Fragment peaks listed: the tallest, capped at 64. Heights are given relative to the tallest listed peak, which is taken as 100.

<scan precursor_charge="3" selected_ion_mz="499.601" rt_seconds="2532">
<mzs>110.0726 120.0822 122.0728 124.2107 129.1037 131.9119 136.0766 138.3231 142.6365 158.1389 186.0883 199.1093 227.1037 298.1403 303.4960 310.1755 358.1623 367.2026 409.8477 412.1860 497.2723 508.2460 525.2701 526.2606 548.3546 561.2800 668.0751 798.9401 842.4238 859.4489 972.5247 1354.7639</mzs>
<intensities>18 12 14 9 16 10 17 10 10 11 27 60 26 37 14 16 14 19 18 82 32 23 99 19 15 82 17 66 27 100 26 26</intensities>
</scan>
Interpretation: PEANILGQIGHGYK 0.99
Modified residues: none | Calculated mass: 1495.7783 Da | Bonds covered: 8 of 13 | From protein: Short/branched chain specific acyl-CoA dehydrogenase, mitochondrial (ACADSB, P45954) | Location: 271-284 | Protein's organism: Homo sapiens | Residues the ladder does not order: P1-E2, G7-I9, G10-H11, Y13-K14
Assigned peaks: {"110.0726": "Imm-H", "129.1037": "y1-H2O", "136.0766": "Imm-Y", "186.0883": "int AN", "199.1093": "a2", "227.1037": "b2", "298.1403": "b3", "310.1755": "y2", "367.2026": "y3", "412.1860": "b4", "497.2723": "a5", "508.2460": "b5-NH3", "525.2701": "b5", "561.2800": "y5", "842.4238": "y8-NH3", "859.4489": "y8", "972.5247": "y9"}

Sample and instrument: Derived from Homo sapiens. Fragmented by HCD.